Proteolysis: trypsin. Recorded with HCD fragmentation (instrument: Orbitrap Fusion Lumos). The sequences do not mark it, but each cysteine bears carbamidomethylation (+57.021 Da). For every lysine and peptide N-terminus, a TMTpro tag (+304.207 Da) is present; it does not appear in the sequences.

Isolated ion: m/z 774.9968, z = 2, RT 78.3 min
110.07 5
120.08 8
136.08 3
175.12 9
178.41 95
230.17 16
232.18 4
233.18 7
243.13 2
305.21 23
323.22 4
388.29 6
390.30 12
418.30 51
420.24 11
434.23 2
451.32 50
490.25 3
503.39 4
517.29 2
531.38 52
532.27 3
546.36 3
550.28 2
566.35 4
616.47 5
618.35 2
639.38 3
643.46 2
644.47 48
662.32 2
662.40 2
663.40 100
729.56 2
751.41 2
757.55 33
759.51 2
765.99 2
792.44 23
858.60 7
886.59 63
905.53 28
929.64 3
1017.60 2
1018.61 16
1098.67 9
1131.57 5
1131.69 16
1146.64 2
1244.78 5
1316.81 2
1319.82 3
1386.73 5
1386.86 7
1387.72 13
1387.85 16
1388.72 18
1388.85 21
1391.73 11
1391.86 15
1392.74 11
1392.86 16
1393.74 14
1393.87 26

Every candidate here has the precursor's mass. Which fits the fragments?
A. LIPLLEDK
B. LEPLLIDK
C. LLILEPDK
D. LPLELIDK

Option: C; peptide: LLILEPDK. Count of matched b and y ions: 7 for A, 5 for B, 13 for C and 5 for D.

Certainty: very high
Labelled peaks: y1 +K 451.32; y2 +D 566.35; y3 +P 663.40; y4 +E 792.44; y5 +L 905.53; y6 +I 1018.61; y7 +L 1131.69; b1 +L 418.30; b2 +L 531.38; b3 +I 644.47; b4 +L 757.55; b5 +E 886.59; b7 +PD 1098.67; a1 390.30; a2 503.39; a3 616.47; a4 729.56; a5 858.60; precursor-H2O^2 765.99; int(LE) 243.13; whole tag 305.21